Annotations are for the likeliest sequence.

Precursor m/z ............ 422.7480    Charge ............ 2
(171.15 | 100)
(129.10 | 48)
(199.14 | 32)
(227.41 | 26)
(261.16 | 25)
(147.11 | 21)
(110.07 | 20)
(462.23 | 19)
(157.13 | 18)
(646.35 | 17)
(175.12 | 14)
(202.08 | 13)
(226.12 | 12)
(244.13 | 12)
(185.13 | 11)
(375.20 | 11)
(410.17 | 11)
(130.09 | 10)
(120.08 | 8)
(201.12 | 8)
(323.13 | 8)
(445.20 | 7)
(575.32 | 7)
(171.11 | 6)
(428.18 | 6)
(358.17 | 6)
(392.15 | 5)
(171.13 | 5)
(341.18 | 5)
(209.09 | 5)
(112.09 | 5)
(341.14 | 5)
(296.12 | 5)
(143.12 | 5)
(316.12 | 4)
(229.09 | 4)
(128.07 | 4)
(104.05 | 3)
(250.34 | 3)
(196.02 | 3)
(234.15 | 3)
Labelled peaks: {"147.11": "y1+", "261.16": "y2+", "375.20": "y3+", "462.23": "y4+", "575.32": "y5+", "646.35": "y6+", "199.14": "b2+", "129.10": "y1-H2O+", "130.09": "y1-NH3+", "244.13": "y2-NH3+", "358.17": "y3-NH3+", "445.20": "y4-NH3+", "171.15": "a2+", "143.12": "int. VA-CO", "157.13": "int. AL-CO", "171.11": "int. VA", "185.13": "int. AL", "201.12": "int. LS", "202.08": "int. SN", "229.09": "int. NN", "316.12": "int. SNN"}
Peptide matches: {"VVALSNNK": "99%"}
PTMs: none
Calculated mass: 843.4814 Da
Precursor error: +0.0 ppm
Cleavages seen: 6 of 7
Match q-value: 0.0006
From protein: Erbin (ERBIN, Q96RT1)
Residues: 626-633

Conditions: The biological material was derived from Homo sapiens. The study introduces a peroxisome-targeted 3XHA epitope tag (PEROXO-Tag) and an anti-HA immunoprecipitation workflow for rapid isolation of peroxisomes from HEK293T cells, characterised by proteomics. Sample conditions: strain: HEK293T; material: whole-cell lysate; extract: none (whole-cell digest); pool: Control-PEROXO and HA-PEROXO cells combined, high pH fractionated. Enzyme: trypsin. The spectra were recorded on Q Exactive HF-X.